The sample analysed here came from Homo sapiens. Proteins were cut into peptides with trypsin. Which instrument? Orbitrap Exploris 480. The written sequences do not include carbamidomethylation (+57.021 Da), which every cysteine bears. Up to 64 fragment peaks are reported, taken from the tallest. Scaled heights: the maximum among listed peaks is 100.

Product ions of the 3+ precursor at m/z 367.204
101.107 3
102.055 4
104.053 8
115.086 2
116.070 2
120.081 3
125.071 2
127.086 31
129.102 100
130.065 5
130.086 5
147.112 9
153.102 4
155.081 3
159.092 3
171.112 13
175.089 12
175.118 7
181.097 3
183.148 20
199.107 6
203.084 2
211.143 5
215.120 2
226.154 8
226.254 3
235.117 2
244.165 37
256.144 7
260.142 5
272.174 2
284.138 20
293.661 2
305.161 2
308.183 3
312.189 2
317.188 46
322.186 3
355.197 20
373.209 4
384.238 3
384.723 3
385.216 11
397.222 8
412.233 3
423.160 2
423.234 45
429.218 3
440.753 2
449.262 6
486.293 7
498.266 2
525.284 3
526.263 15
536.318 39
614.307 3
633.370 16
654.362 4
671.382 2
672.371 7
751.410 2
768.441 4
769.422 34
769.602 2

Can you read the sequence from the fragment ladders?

The neutral mass of the precursor (m/z 367.204, 3+) is 1098.590 Da.

In the y series, reading runs from the C-terminus and begins at water plus a proton (19.018):
y1 147.112: +128.094 = K
y2 244.165: +97.053 = P
y3 373.209: +129.044 = possibly E
y4 486.293: +113.084 = L/I
y5 672.371: +186.078 = W
y6 769.422: +97.051 = P
From: last y ion; to: whole peptide (MH+); difference: 330.18 = residues left unassigned

b series, read from the N-terminus, starting from a proton (1.007):
b2 203.084: +202.077 = a gap that could be A + M, or D + S, or T + T
b(n) 614.307: +411.223 = residues left unassigned

Given the precursor mass, the b ion at 203.084 and the y ion at 769.422 break bonds that are 128.10 apart: K

That gives (202.077 Da)KPWL(129.044 Da)PK; these steps do not settle the rest. Mass does not tell L from I, so L stands for either.

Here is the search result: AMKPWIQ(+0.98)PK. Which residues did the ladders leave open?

AM accounts for the 202.077 gap (calc. 202.078).
Q(+0.98) accounts for the 129.044 gap (calc. 129.043).
The peptide's calculated mass is 1098.590 Da.

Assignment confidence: near certain, 99%
Fragment assignments: 101.107 imm(K), 104.053 imm(M), 129.102 y1-H2O, 130.086 y1-NH3, 147.112 y1, 159.092 imm(W), 175.089 a2, 203.084 b2, 226.154 y2-H2O, 244.165 y2, 355.197 b6-H2O^2, 373.209 y3, 385.216 y6^2, 397.222 PWI internal, 412.233 KPW internal, 440.753 y7-NH3^2, 449.262 y7^2, 486.293 y4, 526.263 PWIQ(+0.98) internal, 614.307 b5, 672.371 y5, 769.422 y6